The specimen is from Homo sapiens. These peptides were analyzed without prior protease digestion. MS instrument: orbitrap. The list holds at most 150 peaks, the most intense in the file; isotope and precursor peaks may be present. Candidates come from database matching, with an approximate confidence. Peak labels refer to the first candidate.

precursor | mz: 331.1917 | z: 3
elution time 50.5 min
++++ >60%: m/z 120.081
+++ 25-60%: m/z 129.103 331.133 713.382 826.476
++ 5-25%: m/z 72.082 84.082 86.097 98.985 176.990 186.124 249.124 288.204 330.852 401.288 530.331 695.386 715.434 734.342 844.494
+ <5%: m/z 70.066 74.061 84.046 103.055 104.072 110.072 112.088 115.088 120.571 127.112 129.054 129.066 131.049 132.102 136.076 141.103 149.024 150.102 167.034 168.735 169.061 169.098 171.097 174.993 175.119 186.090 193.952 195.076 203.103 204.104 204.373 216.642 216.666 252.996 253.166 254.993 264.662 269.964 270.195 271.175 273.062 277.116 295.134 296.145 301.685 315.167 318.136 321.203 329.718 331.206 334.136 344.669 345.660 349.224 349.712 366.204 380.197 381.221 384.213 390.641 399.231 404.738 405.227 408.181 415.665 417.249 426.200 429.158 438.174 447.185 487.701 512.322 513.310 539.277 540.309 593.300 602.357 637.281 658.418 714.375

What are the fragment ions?
y1 (132.102), y2 (288.204), y3 (401.288), y4 (530.331), y5 (658.418), y6 (715.434), y7 (844.494), b2 (277.116), b3 (334.136), b5^2 (296.145), y2-18 (270.195), y2-17 (271.175), y4-18 (512.322), y4-17 (513.310), y5-17^2 (321.203), y6-18^2 (349.224), y6-17^2 (349.712), y7-18 (826.476), a2 (249.124), internal-GK (186.124), internal-EGK (315.167), E-18 immonium (84.046), K-17 immonium (84.082), L/I immonium (86.097), R-17 immonium (112.088), F immonium (120.081)

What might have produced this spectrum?
FEGKELRL
Match confidence: 99%
Could also be: none in contention

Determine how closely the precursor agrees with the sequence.
Calculated m/z: 331.1906; error: +3.5 ppm.